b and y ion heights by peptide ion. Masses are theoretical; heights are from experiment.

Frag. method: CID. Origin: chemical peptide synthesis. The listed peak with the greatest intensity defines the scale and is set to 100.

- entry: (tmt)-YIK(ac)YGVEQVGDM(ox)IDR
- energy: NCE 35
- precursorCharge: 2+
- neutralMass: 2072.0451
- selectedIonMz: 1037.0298
393.2336|35 = b1
403.2299|3 = y3
506.3176|37 = b2
550.2654|37 = y4
562.8131|1 = b7 2+
589.2795|1 = y10 2+
665.2923|3 = y5
676.4232|82 = b3
704.8873|2 = b10 2+
722.3138|16 = y6
821.3822|8 = y7
839.4865|67 = b4
840.9167|17 = y14 2+
896.5079|22 = b5
949.4407|19 = y8
995.5764|58 = b6
1078.4834|18 = y9
1124.6189|56 = b7
1177.5518|4 = y10
1234.5732|40 = y11
1252.6775|32 = b8
1351.7460|43 = b9
1397.6366|36 = y12
1408.7673|7 = b10
1523.7943|100 = b11
1567.7421|27 = y13
1670.8297|3 = b12
1680.8262|17 = y14
1783.9138|2 = b13
1898.9407|29 = b14

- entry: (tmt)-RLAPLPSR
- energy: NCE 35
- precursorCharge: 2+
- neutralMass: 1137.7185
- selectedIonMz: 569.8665
175.1190|26 = y1
262.1510|4 = y2
285.1739|3 = y5 2+
320.6925|3 = y6 2+
334.2263|2 = b4 2+
359.2037|33 = y3
377.2345|6 = y7 2+
386.2713|60 = b1
390.7683|15 = b5 2+
439.2947|18 = b6 2+
472.2878|8 = y4
482.8107|46 = b7 2+
499.3554|20 = b2
640.3777|31 = y6
667.4453|11 = b4
753.4617|100 = y7
780.5293|46 = b5
877.5821|1 = b6
964.6141|72 = b7

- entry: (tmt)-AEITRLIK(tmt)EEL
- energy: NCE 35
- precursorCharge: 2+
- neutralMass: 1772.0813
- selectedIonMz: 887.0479
301.2073|2 = b1
430.2499|11 = b2
430.7682|2 = y5 2+
457.2870|5 = b6 2+
513.8291|3 = b7 2+
543.3340|4 = b3
565.3608|1 = y7 2+
615.8846|5 = y8 2+
644.3817|3 = b4
672.4266|13 = y9 2+
692.4580|23 = b8 2+
736.9479|4 = y10 2+
747.4450|12 = y4
756.9793|63 = b9 2+
800.4828|18 = b5
821.5006|100 = b10 2+
860.5291|5 = y5
913.5668|2 = b6
973.6131|7 = y6
1026.6509|7 = b7
1129.7142|2 = y7
1230.7620|3 = y8
1343.8459|5 = y9
1472.8885|2 = y10

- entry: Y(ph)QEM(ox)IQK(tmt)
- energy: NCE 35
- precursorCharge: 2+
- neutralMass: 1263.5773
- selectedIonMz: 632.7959
372.0955|33 = b2
376.2757|67 = y1
447.2518|5 = y5 2+
501.1381|11 = b3
504.3343|100 = y2
511.2811|2 = y6 2+
617.4184|40 = y3
648.1735|23 = b4
761.2576|52 = b5
764.4538|27 = y4
889.3162|35 = b6
893.4964|41 = y5